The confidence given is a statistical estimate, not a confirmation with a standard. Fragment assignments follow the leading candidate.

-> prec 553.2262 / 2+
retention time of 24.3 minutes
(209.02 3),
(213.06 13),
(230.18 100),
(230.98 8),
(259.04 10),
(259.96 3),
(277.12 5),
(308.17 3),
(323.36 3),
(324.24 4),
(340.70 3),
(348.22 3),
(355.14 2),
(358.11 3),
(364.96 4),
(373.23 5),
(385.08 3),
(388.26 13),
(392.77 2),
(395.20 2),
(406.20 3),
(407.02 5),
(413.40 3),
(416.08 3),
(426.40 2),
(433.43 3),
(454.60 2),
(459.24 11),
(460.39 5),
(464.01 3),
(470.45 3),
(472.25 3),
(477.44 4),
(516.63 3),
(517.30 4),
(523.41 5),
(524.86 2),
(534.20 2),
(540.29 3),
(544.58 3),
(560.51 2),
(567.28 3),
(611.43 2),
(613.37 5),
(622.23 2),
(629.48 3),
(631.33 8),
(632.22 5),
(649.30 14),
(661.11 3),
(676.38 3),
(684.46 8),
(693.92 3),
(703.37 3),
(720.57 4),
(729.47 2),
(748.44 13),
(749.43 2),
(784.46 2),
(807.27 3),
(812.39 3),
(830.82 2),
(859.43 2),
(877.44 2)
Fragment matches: 213.06 [y2-NH3], 230.18 [y2], 259.04 [b2-H2O], 277.12 [b2], 388.26 [b3-H2O], 406.20 [b3], 459.24 [b4-H2O], 534.20 [b5], 611.43 [y6-H2O], 631.33 [b6-H2O], 649.30 [b6], 748.44 [b7], 749.43 [b7 isotope], 812.39 [y8-NH3], 859.43 [b8-NH3]
Ranked matches:
1. EM(+15.99)EAGDVQPN (99%)
Modified residues: oxidation on M2 | Molecular formula: C43H68N12O20S | Bond coverage: 6 of 9 | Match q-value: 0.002 | Neutral mass: 1104.438 Da | Residues whose order the peaks leave open: E1-M2, A4-G5, P9-N10

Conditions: Species of origin: Arabidopsis thaliana. Sample details: genotype: DCS4 overexpression (Flag tag); treatment: immunoprecipitation bait DCS4 (Flag tag). Protease: trypsin. Note that the data were acquired on Orbitrap Fusion with HCD fragmentation. Fragment tolerance: 0.5 m/z.